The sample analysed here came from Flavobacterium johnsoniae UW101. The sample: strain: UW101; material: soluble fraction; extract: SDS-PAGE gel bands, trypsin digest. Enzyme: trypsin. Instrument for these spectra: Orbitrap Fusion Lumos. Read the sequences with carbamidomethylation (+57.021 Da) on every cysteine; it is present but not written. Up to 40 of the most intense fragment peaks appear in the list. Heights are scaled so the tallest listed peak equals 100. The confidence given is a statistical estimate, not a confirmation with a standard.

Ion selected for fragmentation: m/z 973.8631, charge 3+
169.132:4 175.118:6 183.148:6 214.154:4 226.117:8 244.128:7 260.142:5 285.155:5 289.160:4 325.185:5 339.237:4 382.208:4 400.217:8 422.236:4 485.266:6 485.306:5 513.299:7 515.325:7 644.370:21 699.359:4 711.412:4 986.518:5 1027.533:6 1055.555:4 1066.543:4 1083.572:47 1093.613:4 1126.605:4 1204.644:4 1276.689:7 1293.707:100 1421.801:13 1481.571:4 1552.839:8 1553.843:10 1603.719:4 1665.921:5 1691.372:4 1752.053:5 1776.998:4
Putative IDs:
  VDKGLADLASGVQLMKPIPNLDELLNR	0.99
Error: -7.7 ppm
Backbone bonds with an ion: 15 of 26
Species: Flavobacterium johnsoniae
Neutral mass: 2918.567 Da
Fragment matches:
169.132 4 ?
175.118 6 y1
183.148 6 ?
214.154 4 ?
226.117 8 ?
244.128 7 DK internal
260.142 5 MK internal
285.155 5 GVQ internal
289.160 4 y2
325.185 5 b3-18
339.237 4 KPI internal
382.208 4 b4-18
400.217 8 b4
422.236 4 PIPN internal
485.266 6 ?
485.306 5 a5
513.299 7 b5
515.325 7 y4
644.370 21 y5
699.359 4 b7
711.412 4 ?
986.518 5 y8
1027.533 6 b11
1055.555 4 ?
1066.543 4 y9-17
1083.572 47 y9
1093.613 4 ?
1126.605 4 b12
1204.644 4 ?
1276.689 7 y11-17
1293.707 100 y11
1421.801 13 y12
1481.571 4 ?
1552.839 8 y13
1553.843 10 y13+i
1603.719 4 ?
1665.921 5 y14
1691.372 4 ?
1752.053 5 ?
1776.998 4 ?